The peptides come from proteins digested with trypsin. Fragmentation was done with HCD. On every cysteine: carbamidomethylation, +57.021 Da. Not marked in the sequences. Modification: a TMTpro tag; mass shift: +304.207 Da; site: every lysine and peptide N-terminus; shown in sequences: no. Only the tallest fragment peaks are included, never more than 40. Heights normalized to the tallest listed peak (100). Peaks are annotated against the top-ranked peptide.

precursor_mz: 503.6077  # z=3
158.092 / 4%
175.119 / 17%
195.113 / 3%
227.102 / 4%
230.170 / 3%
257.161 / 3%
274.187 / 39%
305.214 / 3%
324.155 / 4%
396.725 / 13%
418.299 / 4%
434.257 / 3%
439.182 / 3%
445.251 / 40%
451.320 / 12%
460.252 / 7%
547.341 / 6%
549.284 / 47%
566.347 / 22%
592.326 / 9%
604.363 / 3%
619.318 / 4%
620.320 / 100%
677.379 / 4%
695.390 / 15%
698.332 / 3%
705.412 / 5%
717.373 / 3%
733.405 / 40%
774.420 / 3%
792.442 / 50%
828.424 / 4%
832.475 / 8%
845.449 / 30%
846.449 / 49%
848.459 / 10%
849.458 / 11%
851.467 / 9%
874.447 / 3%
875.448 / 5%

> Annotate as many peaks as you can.
620.32 [b3], 792.44 [y4], 549.28 [b2], 445.25 [y5²⁺], 566.35 [y2], 695.39 [y3], 396.73 [y4²⁺], 451.32 [y1], 592.33 [a3], 677.38 [y3-H2O], 227.10 [internal PE], 324.16 [internal PPE], 434.26 [b1], 195.11 [internal PP], 439.18 [internal PPED], 305.21 [whole tag], 717.37 [b4]

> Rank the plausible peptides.
EDAPPEDK (very high, 99%)